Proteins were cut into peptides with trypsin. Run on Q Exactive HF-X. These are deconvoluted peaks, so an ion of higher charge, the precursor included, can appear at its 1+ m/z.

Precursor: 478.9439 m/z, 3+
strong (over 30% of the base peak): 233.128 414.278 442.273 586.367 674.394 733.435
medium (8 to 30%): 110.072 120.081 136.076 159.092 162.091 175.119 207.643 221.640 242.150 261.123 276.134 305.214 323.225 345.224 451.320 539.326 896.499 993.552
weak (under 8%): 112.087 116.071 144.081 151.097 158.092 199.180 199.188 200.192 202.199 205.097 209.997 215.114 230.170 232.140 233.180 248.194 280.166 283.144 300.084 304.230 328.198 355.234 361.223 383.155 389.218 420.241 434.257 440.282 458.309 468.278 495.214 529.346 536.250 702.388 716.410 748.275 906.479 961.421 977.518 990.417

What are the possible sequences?
[TMTpro]-HPYFGAIIGR
ID confidence: 0.99
Other possibilities: nothing close

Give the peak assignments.
110.072  imm H
112.087  imm R-NH3
120.081  imm F
136.076  imm Y
158.092  y1-NH3
175.119  y1
205.097  internal FG
215.114  y2-NH3
221.640  b1++
232.140  y2
233.128  internal PY-CO
242.150  internal GAI
261.123  internal PY
276.134  internal FGA
305.214  whole tag
328.198  y3-NH3
345.224  y3
355.234  internal GAII
389.218  internal FGAI
414.278  a1
442.273  b1
458.309  y4
529.346  y5
536.250  internal PYFGA
539.326  b2
586.367  y6
674.394  a3
702.388  b3
716.410  y7-NH3
733.435  y7
896.499  y8
906.479  b5
977.518  b6
993.552  y9

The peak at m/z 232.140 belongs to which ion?
m/z 232.140 = y2; the last 2 residues (GR), charge 1+.

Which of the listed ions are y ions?
y1, y2, y3, y4, y5, y6, y7, y8 and y9.

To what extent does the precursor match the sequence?
The calculated m/z comes out at 478.9441, for an error of -0.4 ppm.

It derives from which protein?
Aldose 1-epimerase (GALM, A0A9F2W9G5), residues 69 to 78.